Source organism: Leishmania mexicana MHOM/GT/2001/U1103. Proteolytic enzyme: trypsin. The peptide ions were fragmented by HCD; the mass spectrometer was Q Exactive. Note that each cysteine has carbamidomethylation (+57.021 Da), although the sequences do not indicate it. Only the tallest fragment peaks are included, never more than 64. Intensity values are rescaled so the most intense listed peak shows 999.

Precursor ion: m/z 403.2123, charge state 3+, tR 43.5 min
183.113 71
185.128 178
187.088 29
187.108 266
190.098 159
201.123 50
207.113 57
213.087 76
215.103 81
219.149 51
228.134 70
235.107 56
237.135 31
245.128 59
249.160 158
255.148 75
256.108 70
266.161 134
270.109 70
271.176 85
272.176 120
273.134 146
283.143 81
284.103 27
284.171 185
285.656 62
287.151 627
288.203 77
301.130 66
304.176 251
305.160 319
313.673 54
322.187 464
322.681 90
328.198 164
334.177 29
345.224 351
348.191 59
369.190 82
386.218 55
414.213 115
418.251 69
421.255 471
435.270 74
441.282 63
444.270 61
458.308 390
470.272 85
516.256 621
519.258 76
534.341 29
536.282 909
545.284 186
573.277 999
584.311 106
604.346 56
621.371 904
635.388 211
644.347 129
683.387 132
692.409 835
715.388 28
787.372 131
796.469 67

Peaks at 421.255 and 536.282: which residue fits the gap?
The spacing of 115.027 matches aspartate (D), whose residue mass is 115.027.

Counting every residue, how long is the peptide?
Its length is 10 residues.

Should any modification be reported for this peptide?
No reportable modification.

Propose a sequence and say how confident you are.
FRPDGVDVFR
Est. probability: 0.99
Not ruled out: none

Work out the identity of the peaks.
187.11 internal VD-CO, 213.09 internal PD, 215.10 internal VD, 270.11 internal PDG, 287.15 b2-NH3, 304.18 b2, 305.16 y2-NH3, 322.19 y2, 369.19 internal RPD, 421.26 y3, 516.26 b4, 519.26 y4-NH3, 536.28 y4, 545.28 a5, 573.28 b5, 787.37 b7
Probably mixed in: INWIVNSVHK, charge 3, m/z 403.90; its peaks: 228.13 b2, 284.17 y2, 414.21 b3, 470.27 y4, 584.31 y5, 683.39 y6, 796.47 y7